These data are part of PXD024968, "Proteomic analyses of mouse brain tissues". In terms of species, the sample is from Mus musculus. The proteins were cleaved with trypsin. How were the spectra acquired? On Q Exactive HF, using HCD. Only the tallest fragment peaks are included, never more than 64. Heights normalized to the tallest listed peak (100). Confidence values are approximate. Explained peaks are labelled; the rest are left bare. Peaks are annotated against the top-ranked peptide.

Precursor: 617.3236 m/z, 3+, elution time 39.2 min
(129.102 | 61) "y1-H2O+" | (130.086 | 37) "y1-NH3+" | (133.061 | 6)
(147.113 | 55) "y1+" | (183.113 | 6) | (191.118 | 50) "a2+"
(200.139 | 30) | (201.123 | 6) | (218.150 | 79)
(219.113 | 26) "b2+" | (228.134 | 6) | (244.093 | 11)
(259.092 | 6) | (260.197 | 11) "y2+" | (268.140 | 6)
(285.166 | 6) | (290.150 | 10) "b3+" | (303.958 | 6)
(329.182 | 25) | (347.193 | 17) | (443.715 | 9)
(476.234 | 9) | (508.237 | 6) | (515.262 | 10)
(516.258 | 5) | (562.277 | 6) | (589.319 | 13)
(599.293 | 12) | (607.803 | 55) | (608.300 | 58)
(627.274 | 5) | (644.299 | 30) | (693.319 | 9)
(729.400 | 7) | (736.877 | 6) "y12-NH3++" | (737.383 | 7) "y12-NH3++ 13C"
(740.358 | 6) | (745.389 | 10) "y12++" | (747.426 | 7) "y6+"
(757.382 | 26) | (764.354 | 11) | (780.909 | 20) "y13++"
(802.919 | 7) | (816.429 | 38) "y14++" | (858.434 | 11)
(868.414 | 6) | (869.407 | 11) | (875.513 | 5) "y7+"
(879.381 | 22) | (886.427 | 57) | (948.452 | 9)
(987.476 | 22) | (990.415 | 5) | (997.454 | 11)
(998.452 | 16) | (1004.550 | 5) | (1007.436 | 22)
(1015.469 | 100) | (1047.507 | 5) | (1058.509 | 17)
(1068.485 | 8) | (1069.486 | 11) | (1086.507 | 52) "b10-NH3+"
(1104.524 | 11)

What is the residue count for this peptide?
Number of residues: 16.

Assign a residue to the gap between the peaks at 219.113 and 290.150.
The residue matching the gap of 71.037 is alanine (A), residue mass 71.037.

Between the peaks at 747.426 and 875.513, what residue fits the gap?
Here the gap is 128.087, a match for lysine (K) with its residue mass of 128.095.

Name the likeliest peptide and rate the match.
AFAAQEDLEKTKEELK
Estimated confidence: 0.99
Runners-up: n/a

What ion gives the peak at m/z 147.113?
Peak at m/z 147.113, assigned y1+: the last residue (K), charge 1+.

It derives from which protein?
Radixin (Rdx, P26043), residues 449 to 464.

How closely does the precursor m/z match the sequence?
The calculated m/z equals 617.3229; accordingly, the error equals +1.1 ppm.